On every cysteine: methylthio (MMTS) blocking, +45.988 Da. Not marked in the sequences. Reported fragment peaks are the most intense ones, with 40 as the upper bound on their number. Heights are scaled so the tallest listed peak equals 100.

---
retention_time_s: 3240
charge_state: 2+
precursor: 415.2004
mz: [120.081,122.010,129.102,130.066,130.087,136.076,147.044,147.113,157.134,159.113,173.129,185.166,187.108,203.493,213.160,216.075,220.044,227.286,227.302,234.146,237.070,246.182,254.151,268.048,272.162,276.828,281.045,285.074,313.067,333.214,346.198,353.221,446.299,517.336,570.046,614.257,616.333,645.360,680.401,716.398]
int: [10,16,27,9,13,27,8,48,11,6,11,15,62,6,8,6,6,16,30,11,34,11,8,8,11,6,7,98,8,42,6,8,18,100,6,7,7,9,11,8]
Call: CYAISVK
Confidence: 99%
Theoretical neutral mass: 828.3874 Da
Error: -1.4 ppm
Backbone bonds with an ion: 6 of 6
Observed mass: 828.386 Da
Order not fixed by the main ion series: none
Explained peaks:
122.010,a1+
129.102,y1-H2O+
130.087,y1-NH3+
136.076,immonium Y
147.113,y1+
159.113,internal-SV-CO
187.108,internal-SV
246.182,y2+
254.151,internal-AIS-H2O
272.162,internal-AIS
285.074,a2+
313.067,b2+
333.214,y3+
446.299,y4+
517.336,y5+
680.401,y6+

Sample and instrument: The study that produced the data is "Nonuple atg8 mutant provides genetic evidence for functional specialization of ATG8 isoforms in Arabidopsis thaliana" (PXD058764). Species sampled: Arabidopsis thaliana. The sample: strain: Col-0; material: seedlings, 7-day-old; extract: streptavidin pull-down of biotinylated proteins, on-bead trypsin digest. Digestion enzyme: trypsin. Acquisition: HCD on Orbitrap Exploris 480.